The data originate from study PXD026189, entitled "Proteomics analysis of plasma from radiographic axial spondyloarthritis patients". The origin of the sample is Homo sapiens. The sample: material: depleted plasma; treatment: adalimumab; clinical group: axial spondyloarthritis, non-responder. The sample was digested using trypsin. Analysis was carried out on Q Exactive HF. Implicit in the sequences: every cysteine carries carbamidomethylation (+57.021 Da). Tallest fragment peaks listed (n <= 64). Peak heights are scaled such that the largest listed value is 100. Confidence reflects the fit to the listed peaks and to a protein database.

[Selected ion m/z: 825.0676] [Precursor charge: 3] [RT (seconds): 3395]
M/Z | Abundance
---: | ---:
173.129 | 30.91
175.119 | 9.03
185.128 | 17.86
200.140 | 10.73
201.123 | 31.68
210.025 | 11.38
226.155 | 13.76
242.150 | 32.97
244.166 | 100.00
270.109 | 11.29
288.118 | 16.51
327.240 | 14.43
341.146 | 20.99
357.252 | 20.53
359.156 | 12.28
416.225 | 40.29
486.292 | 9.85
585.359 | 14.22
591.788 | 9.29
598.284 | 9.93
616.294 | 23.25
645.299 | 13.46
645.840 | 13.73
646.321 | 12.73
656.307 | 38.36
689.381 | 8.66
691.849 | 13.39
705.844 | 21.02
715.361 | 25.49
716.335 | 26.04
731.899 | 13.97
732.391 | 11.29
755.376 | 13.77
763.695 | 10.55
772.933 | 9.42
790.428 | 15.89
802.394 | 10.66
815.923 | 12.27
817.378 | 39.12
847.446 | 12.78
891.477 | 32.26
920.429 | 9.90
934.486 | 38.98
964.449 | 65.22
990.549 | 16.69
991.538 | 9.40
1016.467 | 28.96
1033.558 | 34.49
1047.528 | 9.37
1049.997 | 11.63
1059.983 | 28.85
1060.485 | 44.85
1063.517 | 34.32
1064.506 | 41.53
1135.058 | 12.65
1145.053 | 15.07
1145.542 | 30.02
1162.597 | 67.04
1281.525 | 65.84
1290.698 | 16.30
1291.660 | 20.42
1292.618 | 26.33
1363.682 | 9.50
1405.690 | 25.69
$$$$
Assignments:
- 175.119: y1
- 185.128: b2
- 242.150: b3
- 416.225: y4
- 591.788: b11++
- 645.299: y6
- 646.321: y12++
- 656.307: b12++
- 705.844: b13++
- 716.335: y7
- 755.376: b14++
- 763.695: y21+++
- 817.378: y8
- 964.449: y9
- 1016.467: y18++
- 1059.983: y19++
- 1060.485: y19++ 13C
- 1063.517: y10
- 1162.597: y11
Peptide: ALGISPFHEHAEVVFTANDSGPR, carrying a sodium ion in place of a proton (+21.982 Da) at an undetermined site (fairly confident)
From protein: Transthyretin (TTR, P02766)
Organism: Homo sapiens